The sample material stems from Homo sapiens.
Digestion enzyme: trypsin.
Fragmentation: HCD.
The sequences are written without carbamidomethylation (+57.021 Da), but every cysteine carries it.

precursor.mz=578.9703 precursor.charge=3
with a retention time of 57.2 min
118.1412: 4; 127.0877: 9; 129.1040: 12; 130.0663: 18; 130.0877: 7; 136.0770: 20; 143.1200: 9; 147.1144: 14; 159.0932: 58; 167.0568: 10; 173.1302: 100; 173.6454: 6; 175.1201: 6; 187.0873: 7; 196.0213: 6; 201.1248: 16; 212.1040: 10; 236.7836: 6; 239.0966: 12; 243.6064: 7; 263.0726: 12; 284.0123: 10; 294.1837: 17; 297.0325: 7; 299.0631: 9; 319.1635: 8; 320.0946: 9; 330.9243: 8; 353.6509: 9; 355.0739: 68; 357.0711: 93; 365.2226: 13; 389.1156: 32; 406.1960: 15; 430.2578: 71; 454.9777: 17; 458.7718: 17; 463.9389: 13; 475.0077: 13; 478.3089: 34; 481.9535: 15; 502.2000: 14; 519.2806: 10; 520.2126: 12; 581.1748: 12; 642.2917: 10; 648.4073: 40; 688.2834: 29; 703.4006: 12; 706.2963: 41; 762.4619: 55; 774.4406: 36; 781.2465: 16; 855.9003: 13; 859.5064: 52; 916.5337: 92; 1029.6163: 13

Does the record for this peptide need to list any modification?
Yes, namely oxidation on M1.

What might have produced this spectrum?
M(ox)DGSIWLGPNAVLAFK (almost certain, 99%)

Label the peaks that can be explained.
  129.1040 y1-H2O
  130.0877 y1-NH3
  147.1144 y1
  159.0932 Imm-W
  173.1302 internal SI-CO
  201.1248 internal SI
  212.1040 internal PN
  263.0726 b2
  294.1837 y2
  320.0946 b3
  365.2226 y3
  389.1156 b4-H2O
  430.2578 y8^2+
  458.7718 y9^2+
  478.3089 y4
  502.2000 b5-H2O
  520.2126 b5
  642.2917 b6-CH4SO
  648.4073 y6
  688.2834 b6-H2O
  706.2963 b6
  762.4619 y7
  859.5064 y8
  916.5337 y9
  1029.6163 y10

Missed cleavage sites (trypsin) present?
None.

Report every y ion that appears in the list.
y1, y2, y3, y4, y6, y7, y8, y9 and y10.

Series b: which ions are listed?
b2, b3, b5 and b6.